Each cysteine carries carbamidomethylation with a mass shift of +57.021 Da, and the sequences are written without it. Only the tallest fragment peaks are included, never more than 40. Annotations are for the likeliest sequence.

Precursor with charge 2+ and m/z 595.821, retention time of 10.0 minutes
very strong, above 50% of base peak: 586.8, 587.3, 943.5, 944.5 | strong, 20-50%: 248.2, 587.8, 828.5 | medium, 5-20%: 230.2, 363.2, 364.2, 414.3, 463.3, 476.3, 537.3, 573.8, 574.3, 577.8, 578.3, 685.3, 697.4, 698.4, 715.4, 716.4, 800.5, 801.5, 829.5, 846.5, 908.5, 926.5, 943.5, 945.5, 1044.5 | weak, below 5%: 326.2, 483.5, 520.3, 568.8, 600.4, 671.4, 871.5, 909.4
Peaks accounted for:
ion	m/z
y(2) +TK	248.2
y(3) +D	363.2
y(4) +L	476.3
b(6)	715.4
b(7) +L	828.5
b(8) +D	943.5
b(9) +T	1044.5
y(2)-18	230.2
b(6)-18	697.4
b(8)-17	926.5
a(5)	600.4
a(7)	800.5
precursor-18^2	586.8
b(7) 13C	829.5
Peptide call: QIRETSLDTK
Probability correct: 90%
Monoisotopic mass: 1189.6303 Da
Cleavages seen: 4 of 9
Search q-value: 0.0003
Source protein: Glial fibrillary acidic protein (GFAP, P14136)
Protein's organism: Homo sapiens

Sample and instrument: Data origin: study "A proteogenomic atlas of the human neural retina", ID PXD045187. This one is from Homo sapiens. Recorded for this sample: material: neural retina; clinical group: healthy (no visual impairment). Enzyme: chymotrypsin. Mass spectrometer used: timsTOF Pro 2. The fragment scans are low resolution (about ±0.5 m/z).